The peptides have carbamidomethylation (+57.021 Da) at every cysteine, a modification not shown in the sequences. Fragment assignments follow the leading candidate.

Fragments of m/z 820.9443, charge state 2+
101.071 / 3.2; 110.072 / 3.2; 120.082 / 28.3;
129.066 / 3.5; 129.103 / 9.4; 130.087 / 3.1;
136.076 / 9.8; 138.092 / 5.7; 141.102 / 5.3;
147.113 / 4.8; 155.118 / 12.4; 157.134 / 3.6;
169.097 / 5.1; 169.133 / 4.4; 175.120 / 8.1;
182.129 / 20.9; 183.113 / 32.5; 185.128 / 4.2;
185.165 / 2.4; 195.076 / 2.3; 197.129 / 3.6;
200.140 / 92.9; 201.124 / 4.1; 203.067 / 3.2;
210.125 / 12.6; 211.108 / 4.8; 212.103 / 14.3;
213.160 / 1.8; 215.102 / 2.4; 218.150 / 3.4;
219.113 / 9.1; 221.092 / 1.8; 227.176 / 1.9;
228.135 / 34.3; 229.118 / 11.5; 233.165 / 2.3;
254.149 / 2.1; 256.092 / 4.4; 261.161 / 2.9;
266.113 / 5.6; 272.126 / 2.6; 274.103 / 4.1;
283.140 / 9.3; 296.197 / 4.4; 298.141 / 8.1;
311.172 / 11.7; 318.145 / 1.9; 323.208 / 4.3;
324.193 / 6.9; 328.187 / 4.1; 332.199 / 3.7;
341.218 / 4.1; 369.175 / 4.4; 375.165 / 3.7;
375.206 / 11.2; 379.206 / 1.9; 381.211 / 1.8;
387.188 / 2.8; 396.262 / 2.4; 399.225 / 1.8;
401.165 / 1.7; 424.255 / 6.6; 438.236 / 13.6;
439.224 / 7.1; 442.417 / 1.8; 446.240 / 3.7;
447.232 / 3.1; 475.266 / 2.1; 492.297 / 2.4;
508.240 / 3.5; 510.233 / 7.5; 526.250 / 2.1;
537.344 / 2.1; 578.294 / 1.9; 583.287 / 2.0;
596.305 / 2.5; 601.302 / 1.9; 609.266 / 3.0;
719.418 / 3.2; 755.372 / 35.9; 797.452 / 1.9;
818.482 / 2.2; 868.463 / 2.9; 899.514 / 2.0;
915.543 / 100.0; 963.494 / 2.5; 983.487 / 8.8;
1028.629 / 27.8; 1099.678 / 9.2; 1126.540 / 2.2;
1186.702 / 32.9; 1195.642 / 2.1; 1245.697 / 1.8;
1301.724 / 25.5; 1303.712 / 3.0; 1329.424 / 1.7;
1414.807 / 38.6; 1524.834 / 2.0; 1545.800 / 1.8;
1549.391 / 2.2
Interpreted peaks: {"147.113": "y1", "218.150": "y2", "381.211": "y3", "438.236": "y4", "601.302": "y5", "755.372": "y7", "868.463": "y8", "983.487": "y9", "1195.642": "y11", "228.135": "b2", "375.206": "b3", "446.240": "b4", "129.103": "y1-H2O", "130.087": "y1-NH3", "201.124": "y2-NH3", "210.125": "b2-H2O", "211.108": "b2-NH3", "200.140": "a2", "318.145": "internal PGY", "328.187": "internal LVD", "332.199": "internal IFA", "375.165": "internal PGYG", "399.225": "internal ALVD", "609.266": "internal PGYGYA", "120.082": "imm. F", "136.076": "imm. Y"}
Assignment: NIFALVDLPGYGYAK
Reliability: 0.99
PTMs: none
Elemental formula: C79H117N17O21
Calculated mass: 1639.8610 Da
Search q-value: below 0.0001
Source protein: Probable GTP-binding protein EngB (engB, A0A0B7GTM2)
Position in protein: 85-99
Order taken from the database: N1-I2, L5-V6, P9-G10
Likely interfering peptide: QVLDSALPVNILGFR (2+, m/z 821.48): y1 175.120, b3 341.218, y4 492.297, y6 719.418, y8 915.543, y9 1028.629, y11 1186.702, y12 1301.724, y13 1414.807

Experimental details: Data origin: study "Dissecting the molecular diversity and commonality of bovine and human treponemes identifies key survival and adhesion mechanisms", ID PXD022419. Sample details: material: cell pellet. Enzyme used for proteolysis: trypsin. Spectra from Q Exactive.